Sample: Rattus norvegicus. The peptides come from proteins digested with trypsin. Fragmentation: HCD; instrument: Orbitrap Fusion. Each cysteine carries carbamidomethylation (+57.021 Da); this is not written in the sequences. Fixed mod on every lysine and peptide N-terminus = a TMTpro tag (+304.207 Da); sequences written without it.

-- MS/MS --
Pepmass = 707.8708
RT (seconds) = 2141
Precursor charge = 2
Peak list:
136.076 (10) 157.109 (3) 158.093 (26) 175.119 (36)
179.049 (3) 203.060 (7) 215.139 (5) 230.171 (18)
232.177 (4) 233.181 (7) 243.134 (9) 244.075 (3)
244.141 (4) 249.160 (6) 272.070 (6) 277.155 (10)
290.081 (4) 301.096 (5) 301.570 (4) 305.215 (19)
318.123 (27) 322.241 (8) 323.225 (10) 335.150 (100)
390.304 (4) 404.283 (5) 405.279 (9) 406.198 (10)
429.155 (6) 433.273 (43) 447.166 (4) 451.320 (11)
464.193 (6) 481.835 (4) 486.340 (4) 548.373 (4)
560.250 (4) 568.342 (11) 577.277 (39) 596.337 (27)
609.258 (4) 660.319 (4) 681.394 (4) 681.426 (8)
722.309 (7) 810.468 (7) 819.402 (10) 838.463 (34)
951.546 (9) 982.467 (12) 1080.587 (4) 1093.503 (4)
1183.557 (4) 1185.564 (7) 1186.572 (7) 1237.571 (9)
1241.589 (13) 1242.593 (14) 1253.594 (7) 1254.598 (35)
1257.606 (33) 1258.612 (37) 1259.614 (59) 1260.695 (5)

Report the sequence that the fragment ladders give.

Converting the precursor at m/z 707.8708 (2+) to neutral mass gives 1413.727 Da.

y series, read from the C-terminus, beginning at water plus a proton (19.018):
y1 175.119: +156.101 = R
y2 335.150: +160.031 = C(+57.02)
y3 464.193: +129.043 = E
y4 577.277: +113.084 = L/I
y6 819.402: +242.125 = a gap that may be E + L/I (this step gives no order)
y7 982.467: +163.065 = Y
Subtracting the last y ion from MH+: 432.27 = Q with the terminal +304.21

Reading the b ions from the N-terminus, with a proton (1.007) as the start:
b1 433.273: +432.266 = Q with the terminal +304.21
b2 596.337: +163.064 = Y
b4 838.463: +242.126 = a gap that may be E + L/I (this step gives no order)
b5 951.546: +113.083 = L/I
b6 1080.587: +129.041 = E
The whole peptide (MH+ - H2O) lies 316.14 above the last b ion, matching a gap that may be C(+57.02) + R (this step gives no order)

These singly charged ions give only part of the sequence: QY(242.126 Da)LECR. Any L could be I.

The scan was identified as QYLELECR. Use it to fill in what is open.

- LE: calculated 242.127, observed 242.126
Whole peptide: calculated 1413.725 Da, measured 1413.727.

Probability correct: 99%
Peaks accounted for: 335.15 y2+; 433.27 b1+; 577.28 y4+; 175.12 y1+; 838.46 b4+; 318.12 y2-NH3+; 596.34 b2+; 158.09 y1-NH3+; 305.22 cleaved tag; 982.47 y7+; 568.34 a2+; 136.08 Y immonium; 819.40 y6+; 277.16 internal-YL; 406.20 internal-YLE; 243.13 internal-LE; 951.55 b5+; 405.28 a1+; 681.43 a3+; 810.47 a4+; 464.19 y3+; 272.07 internal-EC-H2O; 249.16 internal-YL-CO; 215.14 internal-LE-CO; 447.17 y3-NH3+; 1080.59 b6+; 290.08 internal-EC; 560.25 y4-NH3+; 157.11 y1-H2O+